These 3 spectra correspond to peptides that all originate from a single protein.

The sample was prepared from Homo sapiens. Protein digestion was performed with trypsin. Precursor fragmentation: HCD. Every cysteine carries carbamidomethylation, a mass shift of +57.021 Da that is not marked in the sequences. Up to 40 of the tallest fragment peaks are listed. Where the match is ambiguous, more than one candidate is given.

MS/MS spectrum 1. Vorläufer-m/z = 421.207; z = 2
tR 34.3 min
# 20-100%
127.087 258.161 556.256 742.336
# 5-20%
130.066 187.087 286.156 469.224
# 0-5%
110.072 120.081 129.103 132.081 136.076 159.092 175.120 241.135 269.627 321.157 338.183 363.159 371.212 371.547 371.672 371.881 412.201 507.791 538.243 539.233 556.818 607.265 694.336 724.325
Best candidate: VWSMYR
Match confidence: very strong, 99%
Annotation: 136.076 -> imm. Y; 159.092 -> imm. W; 175.120 -> y1; 258.161 -> a2; 269.627 -> y4-H2O²⁺; 286.156 -> b2; 321.157 -> y2-NH3; 338.183 -> y2; 363.159 -> y5-NH3²⁺; 371.672 -> y5²⁺; 412.201 -> parent-H2O²⁺; 469.224 -> y3; 538.243 -> y4-H2O; 539.233 -> y4-NH3; 556.256 -> y4; 724.325 -> y5-H2O; 742.336 -> y5

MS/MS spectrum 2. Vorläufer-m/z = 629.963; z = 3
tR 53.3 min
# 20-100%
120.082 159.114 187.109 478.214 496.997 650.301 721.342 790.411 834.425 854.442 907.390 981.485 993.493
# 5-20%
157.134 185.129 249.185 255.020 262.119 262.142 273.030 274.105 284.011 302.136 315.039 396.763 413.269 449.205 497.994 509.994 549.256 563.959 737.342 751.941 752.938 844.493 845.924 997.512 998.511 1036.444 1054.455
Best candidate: SVDFSADGQFLATASEDK
Match confidence: very strong, 99%
Annotation: 120.082 -> imm. F; 157.134 -> LA-CO internal; 159.114 -> a2; 185.129 -> LA internal; 187.109 -> b2; 262.142 -> y2; 274.105 -> SAD internal; 302.136 -> b3; 449.205 -> b4; 478.214 -> y4; 549.256 -> y5; 650.301 -> y6; 721.342 -> y7; 834.425 -> y8; 907.390 -> b9; 981.485 -> y9; 1036.444 -> b10-H2O; 1054.455 -> b10

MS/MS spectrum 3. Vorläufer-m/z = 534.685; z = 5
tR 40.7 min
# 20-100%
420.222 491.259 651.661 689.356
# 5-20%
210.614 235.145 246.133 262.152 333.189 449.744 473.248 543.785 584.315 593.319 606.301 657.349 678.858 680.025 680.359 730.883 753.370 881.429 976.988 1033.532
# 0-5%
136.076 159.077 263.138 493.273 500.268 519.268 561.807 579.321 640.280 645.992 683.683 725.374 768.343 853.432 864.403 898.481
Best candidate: YVGHKDVVTSVQFSPHGNLLASASR
Match confidence: very strong, 99%
Annotation: 136.076 -> imm. Y; 159.077 -> AS internal; 210.614 -> y4²⁺; 235.145 -> a2; 246.133 -> y5²⁺; 262.152 -> y2; 263.138 -> b2; 333.189 -> y3; 420.222 -> y4; 449.744 -> b8²⁺; 473.248 -> y5-H2O; 491.259 -> y5; 500.268 -> b9²⁺; 519.268 -> PHGNL internal; 543.785 -> b10²⁺; 561.807 -> y11²⁺; 584.315 -> b11-H2O²⁺; 593.319 -> b11²⁺; 651.661 -> b18³⁺; 657.349 -> b12²⁺; 678.858 -> y13²⁺; 689.356 -> b19³⁺; 730.883 -> b13²⁺; 898.481 -> b8; 976.988 -> b18²⁺; 1033.532 -> b19²⁺

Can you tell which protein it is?
POC1 centriolar protein homolog B (POC1B, Q8TC44).

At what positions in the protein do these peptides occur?
YVGHKDVVTSVQFSPHGNLLASASR (56-80), SVDFSADGQFLATASEDK (107-124), VWSMYR (128-133).

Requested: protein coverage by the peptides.
49/478 residues (10%).